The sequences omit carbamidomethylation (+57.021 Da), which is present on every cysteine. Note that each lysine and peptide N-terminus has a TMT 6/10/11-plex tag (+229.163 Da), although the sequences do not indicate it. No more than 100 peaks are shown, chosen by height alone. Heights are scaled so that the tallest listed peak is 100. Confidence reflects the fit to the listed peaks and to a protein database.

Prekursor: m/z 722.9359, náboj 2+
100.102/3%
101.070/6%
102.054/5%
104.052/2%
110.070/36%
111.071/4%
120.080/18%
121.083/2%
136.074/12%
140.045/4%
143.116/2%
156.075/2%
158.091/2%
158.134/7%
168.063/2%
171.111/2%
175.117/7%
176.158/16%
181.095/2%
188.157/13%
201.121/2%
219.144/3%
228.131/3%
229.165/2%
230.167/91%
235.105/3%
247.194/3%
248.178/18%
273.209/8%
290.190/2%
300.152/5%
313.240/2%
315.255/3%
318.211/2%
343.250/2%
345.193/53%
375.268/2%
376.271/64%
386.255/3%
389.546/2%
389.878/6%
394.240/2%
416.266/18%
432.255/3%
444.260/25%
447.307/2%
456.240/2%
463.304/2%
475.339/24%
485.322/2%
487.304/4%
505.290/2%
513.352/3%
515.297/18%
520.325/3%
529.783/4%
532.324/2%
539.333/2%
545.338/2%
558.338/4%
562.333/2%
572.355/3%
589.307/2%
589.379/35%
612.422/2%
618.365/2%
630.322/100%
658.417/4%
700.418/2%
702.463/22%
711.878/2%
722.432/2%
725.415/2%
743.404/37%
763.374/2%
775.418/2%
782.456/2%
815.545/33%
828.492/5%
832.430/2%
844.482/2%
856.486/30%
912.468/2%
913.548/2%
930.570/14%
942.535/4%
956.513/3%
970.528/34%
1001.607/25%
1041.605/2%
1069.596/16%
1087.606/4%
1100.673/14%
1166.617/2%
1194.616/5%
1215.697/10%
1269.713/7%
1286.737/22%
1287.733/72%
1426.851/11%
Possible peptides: {"DVADLLNVK": "99%"}
Mods: only the fixed ones; Elemental formula: C59[13C]8H115N13[15N]2O19; Calculated mass: 1443.8703 Da; Cleavages seen: 8 of 8; Source protein: Translin (NEMVEDRAFT_v1g215929, A7SQQ6); Precursor neutral mass: 1443.857 Da
What each peak is: int. VA-CO 143.116, int. VA 171.111, int. LN 228.131, cleaved tag 230.167, int. ADL 300.152, b1 345.193, y1 376.271, a2 416.266, b2 444.260, int. DLLN 456.240, y2 475.339, a3 487.304, b3 515.297, y3-NH3 572.355, y3 589.379, b4 630.322, y4 702.463, b5 743.404, y5 815.545, a6 828.492, b6 856.486, y6-NH3 913.548, y6 930.570, a7 942.535, b7 970.528, y7 1001.607, a8 1041.605, b8 1069.596, y8 1100.673

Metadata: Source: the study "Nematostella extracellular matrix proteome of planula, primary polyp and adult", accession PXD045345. In terms of species, the sample is from Nematostella vectensis. The study defines the extracellular matrix proteome (matrisome) of the sea anemone Nematostella vectensis and how it changes across life stages. Decellularized mesoglea from planula larvae (3 dpf), primary polyps (10 dpf) and adults was analysed in biological triplicates by TMT9plex quantitative proteomics with high pH fractionation. Conditions of this sample: material: decellularized mesoglea (extracellular matrix). The sample was digested using trypsin. Data were collected on Q Exactive.